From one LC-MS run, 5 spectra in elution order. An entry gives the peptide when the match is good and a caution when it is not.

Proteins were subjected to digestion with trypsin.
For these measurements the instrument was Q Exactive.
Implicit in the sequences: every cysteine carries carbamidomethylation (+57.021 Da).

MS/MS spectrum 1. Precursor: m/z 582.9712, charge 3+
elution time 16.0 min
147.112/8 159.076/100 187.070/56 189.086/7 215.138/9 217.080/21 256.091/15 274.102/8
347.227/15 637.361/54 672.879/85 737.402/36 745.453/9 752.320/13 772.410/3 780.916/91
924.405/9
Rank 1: DASEAGVTRN[Deamidated]GNKVTVK
Match probability: 85%
Modifications: deamidation on N10 | Matched intensity: 96% | Bond coverage: 7 of 16 | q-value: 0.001
Explained peaks: y1 147.112 | a2 159.076 | b2 187.070 | int(SE-28) 189.086 | y4-17(2+) 215.138 | int(SE) 217.080 | b3-18 256.091 | b3 274.102 | y3 347.227 | y12(2+) 637.361 | y13(2+) 672.879 | y14(2+) 737.402 | y7 745.453 | y15-17(2+) 772.410 | y15(2+) 780.916

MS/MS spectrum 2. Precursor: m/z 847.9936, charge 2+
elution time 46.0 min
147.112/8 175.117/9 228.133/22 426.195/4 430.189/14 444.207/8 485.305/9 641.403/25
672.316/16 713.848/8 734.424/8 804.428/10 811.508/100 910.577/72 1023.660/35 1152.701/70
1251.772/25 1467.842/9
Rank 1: unidentified

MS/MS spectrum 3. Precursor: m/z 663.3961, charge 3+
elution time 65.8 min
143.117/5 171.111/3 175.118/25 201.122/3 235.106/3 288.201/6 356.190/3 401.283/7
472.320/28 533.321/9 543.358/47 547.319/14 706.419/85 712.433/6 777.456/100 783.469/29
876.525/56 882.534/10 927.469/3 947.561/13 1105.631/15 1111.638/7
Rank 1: KISVVGAGAVGTAVAYAALIR selected as M+1
Match probability: 99%
Modifications: none | Matched intensity: 97% | Bond coverage: 12 of 20 | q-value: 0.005
Explained peaks: int(AV-28) 143.117 | int(AV) 171.111 | y1 175.118 | int(IS) 201.122 | int(AY) 235.106 | y2 288.201 | y3 401.283 | y4 472.320 | y5 543.358 | b13-18(2+) 547.319 | y6 706.419 | b8 712.433 | y7 777.456 | b9 783.469 | y8 876.525 | b10 882.534 | y9 947.561 | y11 1105.631 | b13 1111.638

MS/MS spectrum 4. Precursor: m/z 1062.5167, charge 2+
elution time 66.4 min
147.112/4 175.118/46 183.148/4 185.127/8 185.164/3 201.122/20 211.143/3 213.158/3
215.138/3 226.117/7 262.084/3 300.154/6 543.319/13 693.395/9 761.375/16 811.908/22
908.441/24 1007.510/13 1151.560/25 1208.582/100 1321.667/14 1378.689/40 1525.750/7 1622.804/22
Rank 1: LAN[Deamidated]DSPFGLGGSVFTQDIER
Match probability: 90%
Modifications: deamidation on N3 | Matched intensity: 83% | Bond coverage: 12 of 19
Explained peaks: y1 175.118 | b2 185.127 | b3 300.154 | y6 761.375 | y15(2+) 811.908 | y7 908.441 | y8 1007.510 | y10 1151.560 | y11 1208.582 | y12 1321.667 | y13 1378.689 | y14 1525.750 | y15 1622.804

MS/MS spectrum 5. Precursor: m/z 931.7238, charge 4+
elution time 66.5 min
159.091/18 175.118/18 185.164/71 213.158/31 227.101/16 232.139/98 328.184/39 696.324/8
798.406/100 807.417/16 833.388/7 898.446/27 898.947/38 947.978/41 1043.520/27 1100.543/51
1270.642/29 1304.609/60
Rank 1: VLDWFDGKLDDPDKAIVAEPEVGLGPLHTTFDGR selected as M+1
Match probability: 90%
Modifications: none | Matched intensity: 97% | Bond coverage: 12 of 33 | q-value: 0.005
Explained peaks: immonium W 159.091 | y1 175.118 | a2 185.164 | b2 213.158 | int(EP) 227.101 | y2 232.139 | b3 328.184 | y6 696.324 | y15(2+) 798.406 | y17(2+) 898.446 | y17(2+) isotope 898.947 | y18(2+) 947.978 | y9 1043.520 | y10 1100.543 | y12 1270.642 | b11 1304.609